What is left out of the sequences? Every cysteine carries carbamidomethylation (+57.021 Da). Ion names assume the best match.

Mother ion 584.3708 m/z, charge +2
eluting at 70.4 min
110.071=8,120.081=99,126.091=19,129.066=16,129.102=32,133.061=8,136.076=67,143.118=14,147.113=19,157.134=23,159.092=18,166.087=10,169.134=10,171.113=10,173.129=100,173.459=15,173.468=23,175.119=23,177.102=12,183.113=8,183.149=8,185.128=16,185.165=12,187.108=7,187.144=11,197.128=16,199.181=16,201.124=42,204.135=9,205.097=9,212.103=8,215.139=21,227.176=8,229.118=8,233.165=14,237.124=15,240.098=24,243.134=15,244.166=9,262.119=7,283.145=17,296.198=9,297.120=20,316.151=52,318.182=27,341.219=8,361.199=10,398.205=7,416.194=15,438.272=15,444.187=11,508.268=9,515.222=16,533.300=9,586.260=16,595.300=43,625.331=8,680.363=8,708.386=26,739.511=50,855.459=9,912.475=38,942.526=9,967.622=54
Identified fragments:
ion	m/z
a2	173.129
y9	967.622
b3	316.151
y7	739.511
b2	201.124
y1-H2O	129.102
y1	147.113
b2-H2O	183.113
Peptide: TVDLPVIGIIK (0.90)
PTMs: none | Formula: C55H98N12O15 | Calculated mass: 1166.7275 Da | Error: -0.4 ppm | Share of listed intensity explained: 28%
Probable second peptide in the scan: EQGFLSFWR, 2+, precursor 585.29. Ions: y1 175.119, y2 361.199, y3 508.268, y4 595.300, y5 708.386, y7 912.475

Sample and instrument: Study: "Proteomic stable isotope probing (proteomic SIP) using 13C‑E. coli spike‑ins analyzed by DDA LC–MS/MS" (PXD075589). Sample details: organism: mouse gut microbiome with Escherichia coli spike-in; material: feces peptides spiked with E. coli peptides; treatment: 13C-labeled E. coli peptide spike-in; dose: 2 atom% 13C. Enzyme: trypsin. The instrument in this experiment was Orbitrap Fusion; ions were fragmented by HCD.